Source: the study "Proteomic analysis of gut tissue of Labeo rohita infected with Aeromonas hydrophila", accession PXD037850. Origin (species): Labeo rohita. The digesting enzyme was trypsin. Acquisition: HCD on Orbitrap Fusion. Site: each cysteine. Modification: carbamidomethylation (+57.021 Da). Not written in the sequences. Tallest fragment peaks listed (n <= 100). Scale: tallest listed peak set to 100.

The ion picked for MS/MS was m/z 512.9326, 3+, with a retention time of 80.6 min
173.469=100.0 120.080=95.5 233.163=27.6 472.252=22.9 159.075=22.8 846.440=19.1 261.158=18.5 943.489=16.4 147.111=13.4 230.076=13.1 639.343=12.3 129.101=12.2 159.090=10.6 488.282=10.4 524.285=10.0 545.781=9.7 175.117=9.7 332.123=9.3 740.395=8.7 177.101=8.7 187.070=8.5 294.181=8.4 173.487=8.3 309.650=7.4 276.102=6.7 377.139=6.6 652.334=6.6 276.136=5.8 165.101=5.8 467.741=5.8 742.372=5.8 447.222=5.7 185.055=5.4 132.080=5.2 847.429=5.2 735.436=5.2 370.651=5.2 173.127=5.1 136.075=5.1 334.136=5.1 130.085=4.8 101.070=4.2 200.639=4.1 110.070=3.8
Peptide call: DAFLFPSFIHSQK
Estimated probability: 99%
Not ruled out: none
Mods: none | Molecular formula: C74H105N17O19 | Calculated mass: 1535.7773 Da | Mass error: -0.8 ppm | Explained intensity: 42% | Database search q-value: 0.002 | Stretches of unproven order: D1-A2, S7-Q12
Fragment annotation:
147.111 → y1
846.440 → y7
943.489 → y8
472.252 → y8++
545.781 → y9++
187.070 → b2
334.136 → b3
447.222 → b4
129.101 → y1-H2O
130.085 → y1-NH3
742.372 → y6-NH3
159.075 → a2
101.070 → Q immonium
110.070 → H immonium
120.080 → F immonium